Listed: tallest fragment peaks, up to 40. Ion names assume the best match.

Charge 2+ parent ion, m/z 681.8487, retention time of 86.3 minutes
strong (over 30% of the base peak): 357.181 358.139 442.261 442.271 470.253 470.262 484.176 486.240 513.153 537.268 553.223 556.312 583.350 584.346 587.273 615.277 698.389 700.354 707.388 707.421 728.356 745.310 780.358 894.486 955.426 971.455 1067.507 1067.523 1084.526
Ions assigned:
mz,ion
537.27,y5
780.36,y7 +NE
357.18,b4
470.26,b5 +I
583.35,b6 +I
1084.53,b11
1067.51,b11-NH3
442.27,a5
358.14,int NEN
Top hit: ALDGIINENSGLF
Assignment confidence: good, 90%
Close rivals: -
Modifications: none
Molecular formula: C60H95N15O21
Calculated monoisotopic mass: 1361.6827 Da
Precursor error: +0.1 ppm
Intensity explained: 38%
Cleavages seen: 5 of 12
Residues the ladder does not order: A1-G4, N7-E8, N9-G11, L12-F13

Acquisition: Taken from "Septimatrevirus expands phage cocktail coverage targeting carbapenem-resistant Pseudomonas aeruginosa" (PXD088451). Proteins were subjected to digestion with trypsin. MS/MS acquired on timsTOF HT.